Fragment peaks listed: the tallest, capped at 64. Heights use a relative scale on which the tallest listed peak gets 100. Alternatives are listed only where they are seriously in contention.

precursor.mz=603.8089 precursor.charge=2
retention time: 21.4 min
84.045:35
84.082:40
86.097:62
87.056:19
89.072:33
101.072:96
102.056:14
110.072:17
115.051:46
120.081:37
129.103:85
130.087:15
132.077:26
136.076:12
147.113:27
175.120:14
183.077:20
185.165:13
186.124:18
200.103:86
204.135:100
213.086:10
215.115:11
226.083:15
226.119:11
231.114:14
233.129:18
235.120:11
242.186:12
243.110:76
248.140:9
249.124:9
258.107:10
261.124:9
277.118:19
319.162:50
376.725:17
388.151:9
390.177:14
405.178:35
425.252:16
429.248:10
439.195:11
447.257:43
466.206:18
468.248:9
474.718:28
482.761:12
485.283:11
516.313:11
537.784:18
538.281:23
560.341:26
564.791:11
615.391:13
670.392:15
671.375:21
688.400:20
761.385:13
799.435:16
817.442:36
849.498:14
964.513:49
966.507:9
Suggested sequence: (+43.01)-AQFEQLKDGK (confidence 99%)
Modified residues: carbamylation on the N-terminus; Calculated monoisotopic mass: 1205.6041 Da; Precursor mass error: -0.7 ppm; Share of listed intensity explained: 70%; Backbone bonds with an ion: 9 of 9; Taxon: Homo sapiens; Observed mass: 1205.603 Da; Order not shown by the fragments: none
Assigned peaks:
- immonium E-H2O, 84.045
- immonium K-NH3, 84.082
- immonium L/I, 86.097
- a1, 87.056
- immonium Q, 101.072
- immonium E, 102.056
- b1, 115.051
- immonium F, 120.081
- y1-H2O, 129.103
- y1-NH3, 130.087
- y1, 147.113
- y2-H2O, 186.124
- y2, 204.135
- a2, 215.115
- b2-NH3, 226.083
- int. LK, 242.186
- b2, 243.110
- int. FE-CO, 249.124
- int. EQ, 258.107
- int. FE, 277.118
- y3, 319.162
- b3, 390.177
- int. QFE, 405.178
- y4-H2O, 429.248
- y4, 447.257
- y8^2, 482.761
- y9-H2O^2, 537.784
- y9-NH3^2, 538.281
- y5, 560.341
- y6-H2O, 670.392
- y6-NH3, 671.375
- y6, 688.400
- y7-H2O, 799.435
- y7, 817.442
- y8, 964.513

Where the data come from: The biological material was derived from Homo sapiens. Sample details: material: lung tissue; clinical group: adjacent non-tumor lung; method: label-free LC-MS/MS, Q Exactive, basic reversed-phase fractionation; fraction: bRPLC fraction 03. Digestion enzyme: trypsin. The experiment used HCD for fragmentation.